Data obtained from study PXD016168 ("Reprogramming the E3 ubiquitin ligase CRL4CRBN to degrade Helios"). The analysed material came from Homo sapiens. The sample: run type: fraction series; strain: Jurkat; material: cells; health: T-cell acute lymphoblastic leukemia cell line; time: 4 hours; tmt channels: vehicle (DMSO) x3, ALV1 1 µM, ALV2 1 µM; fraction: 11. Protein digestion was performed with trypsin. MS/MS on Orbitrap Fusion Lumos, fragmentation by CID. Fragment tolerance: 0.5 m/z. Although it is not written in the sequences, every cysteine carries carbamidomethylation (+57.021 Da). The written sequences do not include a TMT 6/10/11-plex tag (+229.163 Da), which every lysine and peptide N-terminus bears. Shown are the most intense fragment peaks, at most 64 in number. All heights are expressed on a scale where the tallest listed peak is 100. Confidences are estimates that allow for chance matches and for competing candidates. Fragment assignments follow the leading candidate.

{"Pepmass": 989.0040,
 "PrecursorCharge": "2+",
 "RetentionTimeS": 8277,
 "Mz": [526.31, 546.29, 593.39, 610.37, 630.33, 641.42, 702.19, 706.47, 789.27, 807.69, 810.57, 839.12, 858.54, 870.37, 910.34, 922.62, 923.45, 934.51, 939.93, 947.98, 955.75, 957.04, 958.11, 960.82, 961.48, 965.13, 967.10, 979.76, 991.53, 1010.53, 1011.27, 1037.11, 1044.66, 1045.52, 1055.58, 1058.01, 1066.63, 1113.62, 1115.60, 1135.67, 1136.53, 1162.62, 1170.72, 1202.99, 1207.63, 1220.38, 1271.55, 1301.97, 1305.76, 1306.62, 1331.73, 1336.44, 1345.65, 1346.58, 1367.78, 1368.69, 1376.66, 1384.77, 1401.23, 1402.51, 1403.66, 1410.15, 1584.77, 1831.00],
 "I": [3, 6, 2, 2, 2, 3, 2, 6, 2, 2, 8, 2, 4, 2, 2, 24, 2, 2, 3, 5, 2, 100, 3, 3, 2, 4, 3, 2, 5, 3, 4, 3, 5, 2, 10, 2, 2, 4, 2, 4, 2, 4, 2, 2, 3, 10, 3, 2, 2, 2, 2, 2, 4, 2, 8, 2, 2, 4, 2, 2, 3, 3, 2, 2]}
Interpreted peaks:
1055.58: y7
1170.72: y8
1271.55: y9
1384.77: y10
706.47: b4
807.69: b5
922.62: b6
979.76: b7
1066.63: b8
1367.78: b10
923.45: b6+i
1368.69: b10+i
Candidates:
1. YSLLTDGSWDM[Oxidation]SK	0.99
PTMs: oxidation on M11
Elemental formula: C82[13C]8H139N17[15N]2O28S
Precursor error: -1.6 ppm
Matched intensity: 21%
Backbone bonds with an ion: 7 of 12
Organism: Homo sapiens